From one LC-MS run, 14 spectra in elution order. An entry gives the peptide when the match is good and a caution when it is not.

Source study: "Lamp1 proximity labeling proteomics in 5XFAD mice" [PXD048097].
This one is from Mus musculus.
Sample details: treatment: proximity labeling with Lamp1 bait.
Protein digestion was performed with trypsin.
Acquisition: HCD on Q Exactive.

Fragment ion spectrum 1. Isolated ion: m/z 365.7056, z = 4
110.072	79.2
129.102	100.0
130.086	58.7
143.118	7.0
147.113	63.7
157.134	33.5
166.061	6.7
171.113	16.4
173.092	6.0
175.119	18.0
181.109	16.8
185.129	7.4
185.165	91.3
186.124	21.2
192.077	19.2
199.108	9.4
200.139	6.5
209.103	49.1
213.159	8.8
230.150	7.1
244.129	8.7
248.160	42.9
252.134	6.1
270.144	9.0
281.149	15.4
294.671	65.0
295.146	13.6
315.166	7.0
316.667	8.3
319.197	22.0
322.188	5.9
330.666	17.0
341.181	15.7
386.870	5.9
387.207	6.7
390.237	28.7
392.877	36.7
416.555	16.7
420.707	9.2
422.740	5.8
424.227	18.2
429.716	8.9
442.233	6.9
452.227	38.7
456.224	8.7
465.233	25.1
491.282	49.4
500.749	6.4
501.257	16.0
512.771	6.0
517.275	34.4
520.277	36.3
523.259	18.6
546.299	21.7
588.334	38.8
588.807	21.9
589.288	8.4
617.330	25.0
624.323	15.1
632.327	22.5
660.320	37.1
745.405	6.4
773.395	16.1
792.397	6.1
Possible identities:
1. VIAHGK(me)DHPTAATK, 75%
2. VIAHGKD(me)HPTAATK, 10%
3. another sequence or form, 15%
Positional isomers that this scan does not fully resolve.
Peak assignments for the first candidate: [(110.072, "H immonium"), (129.102, "y1-H2O"), (130.086, "y1-NH3"), (147.113, "y1"), (157.134, "internal IA-CO"), (171.113, "internal PT-CO"), (173.092, "internal TA"), (181.109, "internal AH-CO"), (185.129, "internal IA"), (185.165, "a2"), (199.108, "internal PT"), (200.139, "internal GK(me)"), (209.103, "internal AH"), (213.159, "b2"), (230.150, "y2-H2O"), (244.129, "internal TAA"), (248.160, "y2"), (252.134, "internal PTA-H2O"), (270.144, "internal PTA"), (294.671, "y6 2+"), (315.166, "internal GK(me)D"), (319.197, "y3"), (322.188, "internal IAH"), (341.181, "internal PTAA"), (390.237, "y4"), (392.877, "y11 3+"), (416.555, "y12 3+"), (420.707, "y8 2+"), (452.227, "internal HGK(me)D"), (491.282, "y5"), (520.277, "y10 2+"), (588.334, "y6"), (588.807, "y11 2+"), (624.323, "y12 2+")]

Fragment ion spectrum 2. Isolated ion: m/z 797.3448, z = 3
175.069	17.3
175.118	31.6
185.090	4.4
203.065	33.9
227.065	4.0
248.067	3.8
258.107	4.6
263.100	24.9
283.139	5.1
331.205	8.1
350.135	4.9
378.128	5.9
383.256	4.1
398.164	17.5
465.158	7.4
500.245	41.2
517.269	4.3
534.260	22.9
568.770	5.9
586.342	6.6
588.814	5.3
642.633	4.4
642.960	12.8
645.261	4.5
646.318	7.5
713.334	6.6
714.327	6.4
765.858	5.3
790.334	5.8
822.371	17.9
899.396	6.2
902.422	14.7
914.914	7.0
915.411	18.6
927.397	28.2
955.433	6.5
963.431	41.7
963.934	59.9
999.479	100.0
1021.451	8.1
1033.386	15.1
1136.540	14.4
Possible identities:
1. SDFDPGQDTYQHPPK(fo)DSSGQR, 80%
2. another sequence or form, 20%
Peak assignments: [(175.069, "a2"), (175.118, "y1"), (203.065, "b2"), (263.100, "internal DF"), (283.139, "internal PGQ"), (350.135, "b3"), (378.128, "internal DFD"), (398.164, "internal DPGQ"), (465.158, "b4"), (500.245, "y9 2+"), (534.260, "y5"), (568.770, "y10 2+"), (714.327, "y12 2+"), (822.371, "y14 2+"), (902.422, "y8"), (914.914, "y16 2+"), (963.431, "y17 2+"), (963.934, "y17 2+ M+1"), (999.479, "y9"), (1136.540, "y10")]

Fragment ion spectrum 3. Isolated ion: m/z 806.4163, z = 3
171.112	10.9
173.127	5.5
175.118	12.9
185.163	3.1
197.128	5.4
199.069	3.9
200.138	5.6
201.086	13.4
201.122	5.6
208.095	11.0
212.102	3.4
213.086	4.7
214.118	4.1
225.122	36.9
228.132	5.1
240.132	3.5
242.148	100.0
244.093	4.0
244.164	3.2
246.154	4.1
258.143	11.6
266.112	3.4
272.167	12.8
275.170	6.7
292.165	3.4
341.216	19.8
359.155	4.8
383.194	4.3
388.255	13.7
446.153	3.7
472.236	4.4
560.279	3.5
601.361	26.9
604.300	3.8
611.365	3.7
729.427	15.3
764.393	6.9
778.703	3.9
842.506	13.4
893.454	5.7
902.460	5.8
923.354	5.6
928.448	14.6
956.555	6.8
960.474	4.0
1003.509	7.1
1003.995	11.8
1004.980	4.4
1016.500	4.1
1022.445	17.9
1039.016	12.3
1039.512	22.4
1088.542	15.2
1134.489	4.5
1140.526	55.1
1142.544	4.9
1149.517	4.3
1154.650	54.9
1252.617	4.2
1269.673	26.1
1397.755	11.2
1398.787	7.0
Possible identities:
1. LQVASDENYKDPTNLQGK(fo)LQK, 90%
Share of listed intensity explained: 64%
Backbone bonds with an ion: 12 of 20
Peak assignments: [(171.112, "internal VA"), (200.138, "internal QV-CO"), (213.086, "internal DP"), (214.118, "internal GK(fo)"), (225.122, "b2-NH3"), (228.132, "internal QV"), (242.148, "b2"), (244.093, "internal EN"), (258.143, "y2-NH3"), (275.170, "y2"), (292.165, "internal YK"), (341.216, "b3"), (388.255, "y3"), (446.153, "internal SDEN"), (601.361, "y5"), (729.427, "y6"), (842.506, "y7"), (893.454, "y15-H2O 2+"), (902.460, "y15 2+"), (928.448, "b17-H2O 2+"), (956.555, "y8"), (1039.016, "y18 2+"), (1039.512, "y18 2+ M+1"), (1088.542, "y19 2+"), (1154.650, "y10"), (1269.673, "y11"), (1397.755, "y12")]

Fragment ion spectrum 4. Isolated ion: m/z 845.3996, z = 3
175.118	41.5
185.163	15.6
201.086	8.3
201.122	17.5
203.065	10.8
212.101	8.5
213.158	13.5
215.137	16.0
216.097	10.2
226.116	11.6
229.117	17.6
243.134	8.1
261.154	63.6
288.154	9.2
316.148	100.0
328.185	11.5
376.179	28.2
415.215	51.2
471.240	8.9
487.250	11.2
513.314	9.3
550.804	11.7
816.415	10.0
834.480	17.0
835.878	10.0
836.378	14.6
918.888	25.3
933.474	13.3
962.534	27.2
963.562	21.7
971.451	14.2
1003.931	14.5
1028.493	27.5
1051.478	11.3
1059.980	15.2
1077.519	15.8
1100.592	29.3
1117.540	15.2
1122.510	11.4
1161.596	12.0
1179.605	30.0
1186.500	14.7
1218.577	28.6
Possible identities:
1. SDIVIAVTYN(deam)RDGSYDM(ox)QIDNK, 45%
2. SDIVIAVTYNRDGSYDM(ox)QIDNK picked at isotope +1, 40%
3. another sequence or form, 15%
Either deamidation, or the instrument picked a heavier isotope.
Peak assignments for the first candidate: [(185.163, "internal IV-CO"), (201.122, "internal VT"), (203.065, "b2"), (213.158, "internal IV"), (229.117, "internal DI"), (261.154, "y2"), (288.154, "a3"), (316.148, "b3"), (328.185, "internal DIV"), (376.179, "y3"), (415.215, "b4"), (918.888, "y15 2+"), (1003.931, "y17 2+"), (1051.478, "y18-H2O 2+"), (1186.500, "y10")]

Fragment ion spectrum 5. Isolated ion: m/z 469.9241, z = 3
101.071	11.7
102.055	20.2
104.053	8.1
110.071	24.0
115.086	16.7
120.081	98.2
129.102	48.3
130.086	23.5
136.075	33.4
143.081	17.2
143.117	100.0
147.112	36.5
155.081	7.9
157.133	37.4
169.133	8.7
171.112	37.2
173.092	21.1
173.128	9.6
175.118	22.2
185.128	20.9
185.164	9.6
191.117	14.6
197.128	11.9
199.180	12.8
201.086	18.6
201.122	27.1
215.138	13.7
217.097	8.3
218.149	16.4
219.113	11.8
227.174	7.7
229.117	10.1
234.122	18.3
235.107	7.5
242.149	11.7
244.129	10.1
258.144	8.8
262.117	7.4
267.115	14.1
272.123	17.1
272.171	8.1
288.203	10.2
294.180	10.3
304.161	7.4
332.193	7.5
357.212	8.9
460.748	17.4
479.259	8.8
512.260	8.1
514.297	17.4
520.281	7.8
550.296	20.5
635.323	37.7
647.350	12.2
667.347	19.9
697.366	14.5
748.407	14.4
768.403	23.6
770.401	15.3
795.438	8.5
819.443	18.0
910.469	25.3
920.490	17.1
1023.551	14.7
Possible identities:
1. LAAELN(deam)KFMLEK, 99%
Share of listed intensity explained: 33%
Backbone bonds with an ion: 7 of 11
Peak assignments: [(102.055, "E immonium"), (104.053, "M immonium"), (120.081, "F immonium"), (129.102, "y1-H2O"), (130.086, "y1-NH3"), (147.112, "y1"), (157.133, "a2"), (185.128, "b2"), (258.144, "y2-H2O"), (272.123, "internal AAE"), (357.212, "internal LN(deam)K"), (520.281, "y4"), (667.347, "y5"), (795.438, "y6"), (910.469, "y7"), (1023.551, "y8")]

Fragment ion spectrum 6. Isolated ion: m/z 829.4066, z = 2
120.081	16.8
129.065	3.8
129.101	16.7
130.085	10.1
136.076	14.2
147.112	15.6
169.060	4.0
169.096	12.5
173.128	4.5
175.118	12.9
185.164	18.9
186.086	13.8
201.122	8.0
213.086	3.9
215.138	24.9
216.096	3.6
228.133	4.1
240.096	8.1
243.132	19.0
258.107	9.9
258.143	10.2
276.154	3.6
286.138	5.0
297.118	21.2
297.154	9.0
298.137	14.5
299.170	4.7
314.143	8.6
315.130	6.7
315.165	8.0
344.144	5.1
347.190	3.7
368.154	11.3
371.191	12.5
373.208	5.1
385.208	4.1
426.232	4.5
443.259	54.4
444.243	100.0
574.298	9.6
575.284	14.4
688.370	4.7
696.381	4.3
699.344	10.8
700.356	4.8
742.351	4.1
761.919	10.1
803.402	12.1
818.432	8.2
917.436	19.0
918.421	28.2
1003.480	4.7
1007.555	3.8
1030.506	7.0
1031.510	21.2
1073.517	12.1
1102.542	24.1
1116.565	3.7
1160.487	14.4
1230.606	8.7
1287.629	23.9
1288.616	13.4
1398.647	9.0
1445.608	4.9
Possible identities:
1. LEQGQAIDDLMPAQ(deam)K, 99%
Share of listed intensity explained: 60%
Backbone bonds with an ion: 13 of 14
Peak assignments: [(129.101, "y1-H2O"), (130.085, "y1-NH3"), (147.112, "y1"), (169.096, "internal PA"), (186.086, "internal QG"), (215.138, "a2"), (240.096, "internal EQ-H2O"), (243.132, "b2"), (258.107, "internal EQ"), (258.143, "y2-H2O"), (276.154, "y2"), (297.118, "internal EQG-H2O"), (298.137, "internal PAQ(deam)"), (314.143, "internal QGQ"), (315.130, "internal EQG"), (344.144, "internal IDD"), (347.190, "y3"), (371.191, "b3"), (426.232, "y4-H2O"), (444.243, "y4"), (575.284, "y5"), (688.370, "y6"), (699.344, "y13-H2O 2+"), (803.402, "y7"), (918.421, "y8"), (1031.510, "y9"), (1102.542, "y10"), (1230.606, "y11"), (1287.629, "y12"), (1398.647, "y13-NH3")]

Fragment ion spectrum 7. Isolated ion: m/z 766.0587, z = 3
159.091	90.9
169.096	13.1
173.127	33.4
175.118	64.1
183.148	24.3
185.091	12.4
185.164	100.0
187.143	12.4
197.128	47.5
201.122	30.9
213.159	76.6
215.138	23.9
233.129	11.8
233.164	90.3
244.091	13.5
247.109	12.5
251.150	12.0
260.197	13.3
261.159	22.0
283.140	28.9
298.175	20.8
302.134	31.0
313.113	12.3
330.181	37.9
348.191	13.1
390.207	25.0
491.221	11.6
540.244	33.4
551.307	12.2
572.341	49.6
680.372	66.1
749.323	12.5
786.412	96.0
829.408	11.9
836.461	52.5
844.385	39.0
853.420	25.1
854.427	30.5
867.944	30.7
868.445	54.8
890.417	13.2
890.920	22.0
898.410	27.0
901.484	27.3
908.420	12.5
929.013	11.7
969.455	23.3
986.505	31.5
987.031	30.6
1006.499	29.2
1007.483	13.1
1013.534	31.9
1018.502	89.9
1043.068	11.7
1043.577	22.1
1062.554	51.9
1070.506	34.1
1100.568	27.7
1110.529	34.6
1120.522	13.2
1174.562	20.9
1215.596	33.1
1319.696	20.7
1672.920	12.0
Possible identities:
1. FLSDVYPDGFK(me)GHTLTLSER, 35%
2. another sequence or form, 65%
Peak assignments: [(175.118, "y1"), (233.164, "a2"), (261.159, "b2"), (302.134, "internal SDV"), (330.181, "b3-H2O"), (348.191, "b3"), (680.372, "y12 2+"), (786.412, "y14 2+"), (867.944, "y15 2+"), (868.445, "y15 2+ M+1"), (1013.534, "y9"), (1018.502, "y18 2+")]

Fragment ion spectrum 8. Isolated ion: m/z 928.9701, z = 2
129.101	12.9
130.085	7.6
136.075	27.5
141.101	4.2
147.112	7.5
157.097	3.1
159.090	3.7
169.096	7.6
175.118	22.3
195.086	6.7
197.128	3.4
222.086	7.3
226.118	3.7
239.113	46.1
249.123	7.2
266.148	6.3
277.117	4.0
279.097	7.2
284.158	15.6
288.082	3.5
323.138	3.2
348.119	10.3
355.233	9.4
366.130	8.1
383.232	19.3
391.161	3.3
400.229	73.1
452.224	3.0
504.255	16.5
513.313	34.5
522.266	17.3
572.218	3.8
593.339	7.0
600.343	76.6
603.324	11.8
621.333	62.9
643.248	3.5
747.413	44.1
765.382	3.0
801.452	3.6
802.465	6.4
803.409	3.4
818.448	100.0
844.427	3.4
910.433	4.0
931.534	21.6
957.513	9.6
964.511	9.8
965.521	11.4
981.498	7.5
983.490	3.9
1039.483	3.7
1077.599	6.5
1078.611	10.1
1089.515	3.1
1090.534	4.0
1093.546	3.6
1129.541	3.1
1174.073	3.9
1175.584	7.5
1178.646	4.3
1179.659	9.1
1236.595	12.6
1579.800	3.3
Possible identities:
1. THPSVVPGC(triox)IAFSLPQR, 85%
2. another sequence or form, 15%
Share of listed intensity explained: 66%
Backbone bonds with an ion: 10 of 16
Peak assignments: [(175.118, "y1"), (197.128, "internal VP"), (226.118, "internal PQ"), (239.113, "b2"), (266.148, "internal PSV-H2O"), (284.158, "internal PSV"), (400.229, "y3"), (504.255, "b5-H2O"), (513.313, "y4"), (522.266, "b5"), (593.339, "a6"), (600.343, "y5"), (603.324, "b6-H2O"), (621.333, "b6"), (747.413, "y6"), (818.448, "y7"), (931.534, "y8"), (1039.483, "b10"), (1236.595, "y11")]

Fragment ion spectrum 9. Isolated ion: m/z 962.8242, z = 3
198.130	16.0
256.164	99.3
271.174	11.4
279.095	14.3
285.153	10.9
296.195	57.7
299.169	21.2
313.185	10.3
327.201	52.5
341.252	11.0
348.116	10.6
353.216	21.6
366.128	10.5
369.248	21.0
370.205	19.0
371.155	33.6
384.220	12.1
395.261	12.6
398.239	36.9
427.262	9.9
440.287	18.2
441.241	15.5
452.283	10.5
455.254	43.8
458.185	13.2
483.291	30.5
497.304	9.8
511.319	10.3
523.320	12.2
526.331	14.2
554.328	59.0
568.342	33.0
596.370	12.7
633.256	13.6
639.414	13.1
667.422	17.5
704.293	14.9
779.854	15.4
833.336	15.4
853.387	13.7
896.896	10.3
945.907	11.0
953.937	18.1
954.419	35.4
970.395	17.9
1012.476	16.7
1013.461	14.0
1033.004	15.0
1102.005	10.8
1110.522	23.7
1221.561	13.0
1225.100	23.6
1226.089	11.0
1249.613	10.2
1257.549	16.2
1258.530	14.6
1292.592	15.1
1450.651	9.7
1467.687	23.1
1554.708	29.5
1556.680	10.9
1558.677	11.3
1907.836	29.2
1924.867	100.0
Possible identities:
1. AIAIAAGVPVVPGTDSPISSLHEAHEFSN, 99%
Share of listed intensity explained: 60%
Backbone bonds with an ion: 15 of 28
Peak assignments: [(256.164, "b3"), (296.195, "internal VPV"), (299.169, "internal AAGV"), (313.185, "internal IAAG"), (327.201, "internal AIAA"), (341.252, "a4"), (353.216, "internal GVPV"), (369.248, "b4"), (371.155, "internal PGTD"), (395.261, "internal VPVV"), (440.287, "b5"), (458.185, "internal PGTDS"), (511.319, "b6"), (568.342, "b7"), (633.256, "y5"), (639.414, "a8"), (667.422, "b8"), (704.293, "y6"), (833.336, "y7"), (953.937, "y18-H2O 2+"), (954.419, "y18-NH3 2+"), (970.395, "y8"), (1012.476, "y19 2+"), (1102.005, "y21-NH3 2+"), (1110.522, "y21 2+"), (1257.549, "y11"), (1450.651, "y13-NH3"), (1467.687, "y13"), (1554.708, "y14"), (1907.836, "y18-NH3"), (1924.867, "y18")]

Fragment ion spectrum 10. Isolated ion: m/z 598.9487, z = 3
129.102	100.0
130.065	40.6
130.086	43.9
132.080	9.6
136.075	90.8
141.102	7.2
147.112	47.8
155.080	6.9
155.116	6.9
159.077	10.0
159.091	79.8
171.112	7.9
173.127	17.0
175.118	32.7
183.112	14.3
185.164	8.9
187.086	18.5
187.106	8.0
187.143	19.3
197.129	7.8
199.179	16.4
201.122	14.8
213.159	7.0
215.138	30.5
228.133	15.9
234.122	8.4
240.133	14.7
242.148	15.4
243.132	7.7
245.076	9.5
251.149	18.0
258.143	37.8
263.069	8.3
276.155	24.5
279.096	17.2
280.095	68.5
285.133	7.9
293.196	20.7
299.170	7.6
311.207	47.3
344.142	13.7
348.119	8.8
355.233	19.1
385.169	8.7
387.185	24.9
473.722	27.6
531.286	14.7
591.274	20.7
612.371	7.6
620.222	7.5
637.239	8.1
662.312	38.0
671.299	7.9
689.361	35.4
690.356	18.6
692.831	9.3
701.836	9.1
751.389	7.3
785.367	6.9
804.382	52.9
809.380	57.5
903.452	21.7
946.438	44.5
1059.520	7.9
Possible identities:
1. KC(triox)IEDVIHFAWEEK, 50%
2. another sequence or form, 50%
Peak assignments: [(129.102, "y1-H2O"), (130.086, "y1-NH3"), (147.112, "y1"), (159.091, "W immonium"), (258.143, "y2-H2O"), (263.069, "b2-NH3"), (276.155, "y2"), (280.095, "b2"), (344.142, "internal EDV"), (387.185, "y3-H2O"), (473.722, "y7 2+"), (591.274, "y4"), (620.222, "b5-NH3"), (662.312, "y5"), (692.831, "y11-H2O 2+"), (701.836, "y11 2+"), (809.380, "y6"), (946.438, "y7"), (1059.520, "y8")]

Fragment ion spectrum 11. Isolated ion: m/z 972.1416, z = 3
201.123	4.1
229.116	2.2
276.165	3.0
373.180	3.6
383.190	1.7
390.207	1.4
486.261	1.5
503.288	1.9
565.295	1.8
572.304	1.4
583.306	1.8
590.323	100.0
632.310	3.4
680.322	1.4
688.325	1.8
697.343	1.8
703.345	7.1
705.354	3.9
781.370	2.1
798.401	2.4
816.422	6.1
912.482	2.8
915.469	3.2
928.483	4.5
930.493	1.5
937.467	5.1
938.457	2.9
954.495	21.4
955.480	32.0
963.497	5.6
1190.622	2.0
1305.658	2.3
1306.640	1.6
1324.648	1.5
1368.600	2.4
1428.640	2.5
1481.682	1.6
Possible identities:
1. DLEEETGLHTGWIQN(deam)GGLFIASNQQR, 65%
2. DLEEETGLHTGWIQNGGLFIASNQQR picked at isotope +1, 20%
Either deamidation, or the instrument picked a heavier isotope.
Peak assignments for the first candidate: [(201.123, "a2"), (229.116, "b2"), (632.310, "y5"), (703.345, "y6"), (816.422, "y7"), (937.467, "y17-NH3 2+"), (963.497, "y8"), (1190.622, "y11"), (1305.658, "y12"), (1368.600, "b12"), (1481.682, "b13")]

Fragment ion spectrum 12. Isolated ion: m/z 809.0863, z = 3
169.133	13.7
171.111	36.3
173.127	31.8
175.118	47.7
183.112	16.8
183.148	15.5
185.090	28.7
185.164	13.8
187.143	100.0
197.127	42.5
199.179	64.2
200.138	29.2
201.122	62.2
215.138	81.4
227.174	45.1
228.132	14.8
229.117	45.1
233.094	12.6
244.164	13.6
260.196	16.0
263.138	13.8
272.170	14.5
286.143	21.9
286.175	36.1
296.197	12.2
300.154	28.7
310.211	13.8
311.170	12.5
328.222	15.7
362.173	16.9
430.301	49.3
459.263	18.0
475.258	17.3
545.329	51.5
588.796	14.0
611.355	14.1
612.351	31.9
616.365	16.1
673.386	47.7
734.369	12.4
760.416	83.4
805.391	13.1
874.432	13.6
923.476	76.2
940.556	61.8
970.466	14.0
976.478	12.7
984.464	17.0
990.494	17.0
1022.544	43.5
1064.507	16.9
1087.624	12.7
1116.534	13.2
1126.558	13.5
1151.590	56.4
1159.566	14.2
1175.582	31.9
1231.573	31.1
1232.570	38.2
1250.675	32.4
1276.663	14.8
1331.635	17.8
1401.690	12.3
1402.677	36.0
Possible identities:
1. IITMLPSSM(ox)NAVEVYSGAN(deam)GILK, 65%
2. IITM(ox)LPSSMNAVEVYSGAN(deam)GILK, 30%
Positional isomers that this scan does not fully resolve.
Peak assignments for the first candidate: [(171.111, "internal AV"), (185.090, "internal PS"), (187.143, "y3 2+"), (197.127, "internal IT-H2O"), (199.179, "a2"), (201.122, "internal VE-CO"), (215.138, "internal IT"), (227.174, "b2"), (229.117, "internal VE"), (233.094, "internal TM"), (260.196, "y2"), (263.138, "internal VY"), (300.154, "internal AVE"), (310.211, "b3-H2O"), (328.222, "b3"), (430.301, "y4"), (459.263, "b4"), (545.329, "y5"), (616.365, "y6"), (673.386, "y7"), (760.416, "y8"), (923.476, "y9"), (990.494, "b9"), (1022.544, "y10"), (1151.590, "y11"), (1175.582, "b11")]

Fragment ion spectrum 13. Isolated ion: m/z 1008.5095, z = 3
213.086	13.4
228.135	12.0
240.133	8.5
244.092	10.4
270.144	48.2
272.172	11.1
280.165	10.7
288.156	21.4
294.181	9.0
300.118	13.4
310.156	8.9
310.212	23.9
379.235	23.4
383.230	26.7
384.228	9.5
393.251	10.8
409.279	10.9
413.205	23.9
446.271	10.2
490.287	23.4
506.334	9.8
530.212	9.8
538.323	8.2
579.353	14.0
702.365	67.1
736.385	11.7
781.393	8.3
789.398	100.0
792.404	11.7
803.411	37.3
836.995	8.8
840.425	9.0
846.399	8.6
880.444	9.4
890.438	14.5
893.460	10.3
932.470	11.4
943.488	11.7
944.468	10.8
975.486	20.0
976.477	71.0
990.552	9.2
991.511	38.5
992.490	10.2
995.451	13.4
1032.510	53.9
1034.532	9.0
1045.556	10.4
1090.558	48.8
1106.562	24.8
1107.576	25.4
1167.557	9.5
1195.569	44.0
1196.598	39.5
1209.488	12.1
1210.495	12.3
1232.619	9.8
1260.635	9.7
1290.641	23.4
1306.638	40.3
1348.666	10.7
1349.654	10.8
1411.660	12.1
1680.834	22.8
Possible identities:
1. SISLPVPVLVEDTSSSSEYGSVSPDTELK picked at isotope +1, 90%
Share of listed intensity explained: 43%
Backbone bonds with an ion: 8 of 28
Peak assignments: [(270.144, "b3-H2O"), (288.156, "b3"), (294.181, "internal PVP"), (300.118, "internal SPD"), (310.212, "internal LPV"), (383.230, "b4-H2O"), (393.251, "internal PVPV"), (409.279, "internal VPVL"), (490.287, "y4"), (506.334, "internal PVPVL"), (538.323, "internal PVLVE"), (579.353, "b6-H2O"), (702.365, "y6"), (789.398, "y7"), (975.486, "y9"), (1032.510, "y10"), (1195.569, "y11"), (1306.638, "y12-H2O"), (1411.660, "y13")]

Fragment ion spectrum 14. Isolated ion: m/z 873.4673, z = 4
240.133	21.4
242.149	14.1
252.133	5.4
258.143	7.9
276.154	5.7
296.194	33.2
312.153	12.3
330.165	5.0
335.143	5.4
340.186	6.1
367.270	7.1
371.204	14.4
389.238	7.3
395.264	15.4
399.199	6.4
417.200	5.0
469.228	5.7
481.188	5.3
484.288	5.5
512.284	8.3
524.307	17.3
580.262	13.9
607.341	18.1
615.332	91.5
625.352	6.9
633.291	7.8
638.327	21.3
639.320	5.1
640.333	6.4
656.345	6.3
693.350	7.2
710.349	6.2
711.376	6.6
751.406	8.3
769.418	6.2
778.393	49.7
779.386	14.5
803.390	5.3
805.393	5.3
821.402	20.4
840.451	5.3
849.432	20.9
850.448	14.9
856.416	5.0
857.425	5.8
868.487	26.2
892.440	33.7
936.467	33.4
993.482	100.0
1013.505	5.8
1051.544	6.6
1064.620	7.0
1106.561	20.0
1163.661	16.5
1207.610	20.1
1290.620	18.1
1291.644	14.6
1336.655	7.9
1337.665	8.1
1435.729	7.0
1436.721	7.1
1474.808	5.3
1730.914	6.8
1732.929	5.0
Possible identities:
1. YSTEVLQAPPGFLGSLVPVVVETLGSAYPELEK picked at isotope +1, 99%
Share of listed intensity explained: 69%
Backbone bonds with an ion: 18 of 32
Peak assignments: [(242.149, "internal LQ"), (252.133, "internal PPG"), (258.143, "y2-H2O"), (276.154, "y2"), (296.194, "internal VPV"), (312.153, "internal TEV-H2O"), (330.165, "internal TEV"), (340.186, "internal PEL"), (389.238, "y3"), (395.264, "internal VPVV"), (399.199, "internal PPGF"), (469.228, "internal PELE"), (481.188, "b4"), (512.284, "internal PPGFL"), (524.307, "internal PVVVE"), (580.262, "b5"), (615.332, "y5"), (625.352, "internal PVVVET"), (693.350, "b6"), (778.393, "y6"), (803.390, "b7-H2O"), (821.402, "b7"), (849.432, "y7"), (892.440, "b8"), (936.467, "y8"), (993.482, "y9"), (1106.561, "y10"), (1207.610, "y11"), (1290.620, "b12"), (1336.655, "y12"), (1337.665, "y12 M+1"), (1435.729, "y13"), (1436.721, "y13 M+1"), (1730.914, "y16")]